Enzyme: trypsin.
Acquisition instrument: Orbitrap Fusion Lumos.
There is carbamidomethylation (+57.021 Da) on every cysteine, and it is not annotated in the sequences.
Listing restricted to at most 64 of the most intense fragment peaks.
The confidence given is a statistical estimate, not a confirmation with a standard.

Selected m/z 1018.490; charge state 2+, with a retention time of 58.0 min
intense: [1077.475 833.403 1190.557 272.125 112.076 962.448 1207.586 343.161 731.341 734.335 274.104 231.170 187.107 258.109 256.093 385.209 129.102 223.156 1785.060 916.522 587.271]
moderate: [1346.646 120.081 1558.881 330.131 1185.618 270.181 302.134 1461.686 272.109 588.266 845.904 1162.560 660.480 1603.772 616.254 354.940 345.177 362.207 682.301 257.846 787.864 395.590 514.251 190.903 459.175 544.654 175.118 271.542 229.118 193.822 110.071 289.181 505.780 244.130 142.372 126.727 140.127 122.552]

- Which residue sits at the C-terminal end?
  Leucine or isoleucine, symbol L/I.

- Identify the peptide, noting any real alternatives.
  KEAEEFVEDIK(fo)DAASDVL
Posterior probability: 90%
Also possible: nothing close

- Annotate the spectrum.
  y2 = 231.17, b5 = 587.27, b6 = 734.34, b7 = 833.40, b8 = 962.45, b9 = 1077.48, b10 = 1190.56, b11 = 1346.65, b12 = 1461.69, b12²⁺ = 731.34, b15²⁺ = 845.90, a10 = 1162.56, internal-ASD-H2O = 256.09, internal-DAA = 258.11, internal-ASD = 274.10, internal-SDV = 302.13, internal-EAE = 330.13, internal-K(fo)DA = 343.16, internal-DIK(fo) = 385.21, internal-EAEE = 459.18, internal-EDIK(fo) = 514.25, immonium F = 120.08

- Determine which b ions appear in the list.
  b5, b6, b7, b8, b9, b10, b11, b12 and b15.

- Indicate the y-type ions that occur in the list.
  y2.

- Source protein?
  YtxH domain-containing protein (CLI71_02475, A0A0H5B1C9), residues 54 to 71.